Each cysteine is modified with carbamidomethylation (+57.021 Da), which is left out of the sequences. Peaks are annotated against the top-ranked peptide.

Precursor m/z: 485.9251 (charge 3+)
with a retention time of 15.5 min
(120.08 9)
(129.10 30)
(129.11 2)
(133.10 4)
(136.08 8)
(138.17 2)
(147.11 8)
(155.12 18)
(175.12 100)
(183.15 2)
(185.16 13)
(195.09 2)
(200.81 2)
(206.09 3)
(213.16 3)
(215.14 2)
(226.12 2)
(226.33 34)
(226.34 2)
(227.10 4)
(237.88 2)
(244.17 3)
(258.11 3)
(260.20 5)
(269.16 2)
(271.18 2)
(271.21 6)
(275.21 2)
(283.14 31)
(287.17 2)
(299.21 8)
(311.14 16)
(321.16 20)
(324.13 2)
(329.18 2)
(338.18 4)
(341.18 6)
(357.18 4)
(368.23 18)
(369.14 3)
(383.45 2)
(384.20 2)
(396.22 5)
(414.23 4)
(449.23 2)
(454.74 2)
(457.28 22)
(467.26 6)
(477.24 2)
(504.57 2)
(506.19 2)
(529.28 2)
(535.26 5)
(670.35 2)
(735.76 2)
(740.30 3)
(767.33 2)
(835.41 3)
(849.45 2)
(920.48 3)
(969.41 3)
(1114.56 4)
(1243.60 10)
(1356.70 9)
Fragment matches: 147.11 (y1), 275.21 (y2), 849.45 (y7), 920.48 (y8), 529.28 (y9^2), 1114.56 (y10), 1243.60 (y11), 1356.70 (y12), 213.16 (b2), 129.10 (y1-H2O), 670.35 (y12-NH3^2), 185.16 (a2)
Candidates: {"VLEGHAEKDAMKK": "good, 90%"}
Calculated monoisotopic mass: 1454.7551 Da
Precursor mass error: -1.2 ppm
Cleavages seen: 8 of 12
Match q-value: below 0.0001
Order not fixed by the main ion series: E7-M11

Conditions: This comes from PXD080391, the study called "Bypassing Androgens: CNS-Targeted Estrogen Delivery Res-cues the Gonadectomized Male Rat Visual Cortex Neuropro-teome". Sample: Rattus norvegicus. Sample conditions: strain: Brown Norway; material: visual cortex; treatment: orchiectomy. Digestion protease: trypsin. What were the spectra measured on? Orbitrap Exploris 480.